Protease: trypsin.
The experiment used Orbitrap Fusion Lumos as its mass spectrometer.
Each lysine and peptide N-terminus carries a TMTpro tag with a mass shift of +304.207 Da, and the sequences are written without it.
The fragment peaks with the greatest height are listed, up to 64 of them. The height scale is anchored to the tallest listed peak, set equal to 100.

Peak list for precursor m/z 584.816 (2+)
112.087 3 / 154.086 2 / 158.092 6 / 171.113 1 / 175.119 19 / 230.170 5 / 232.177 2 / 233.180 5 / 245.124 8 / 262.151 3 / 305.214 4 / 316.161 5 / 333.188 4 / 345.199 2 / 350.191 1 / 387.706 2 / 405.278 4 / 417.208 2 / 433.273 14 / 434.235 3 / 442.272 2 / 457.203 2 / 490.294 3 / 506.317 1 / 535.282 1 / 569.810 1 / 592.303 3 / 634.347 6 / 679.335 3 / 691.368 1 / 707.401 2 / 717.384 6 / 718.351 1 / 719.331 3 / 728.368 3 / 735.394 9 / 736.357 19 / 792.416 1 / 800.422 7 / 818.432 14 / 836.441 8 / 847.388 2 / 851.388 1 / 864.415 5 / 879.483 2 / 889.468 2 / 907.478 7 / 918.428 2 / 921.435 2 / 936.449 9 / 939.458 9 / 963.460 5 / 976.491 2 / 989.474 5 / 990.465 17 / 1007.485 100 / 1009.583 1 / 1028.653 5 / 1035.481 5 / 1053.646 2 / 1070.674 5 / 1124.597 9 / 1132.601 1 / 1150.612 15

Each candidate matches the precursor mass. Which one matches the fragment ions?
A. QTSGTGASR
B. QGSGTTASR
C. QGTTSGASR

(B)

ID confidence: firm, 99%
Peak identities: 175.119 [y1], 736.357 [y8], 818.432 [b6-H2O], 433.273 [b1], 735.394 [b5], 836.441 [b6], 245.124 [y2-NH3], 907.478 [b7], 158.092 [y1-NH3], 717.384 [b5-H2O], 634.347 [b4], 316.161 [y3-NH3], 305.214 [whole tag], 405.278 [a1], 333.188 [y3], 679.335 [y7], 490.294 [b2], 592.303 [y6], 112.087 [Imm-R-NH3], 262.151 [y2], 719.331 [y8-NH3], 434.235 [y4], 889.468 [b7-H2O], 417.208 [y4-NH3], 707.401 [a5], 879.483 [a7], 535.282 [y5], 718.351 [y8-H2O]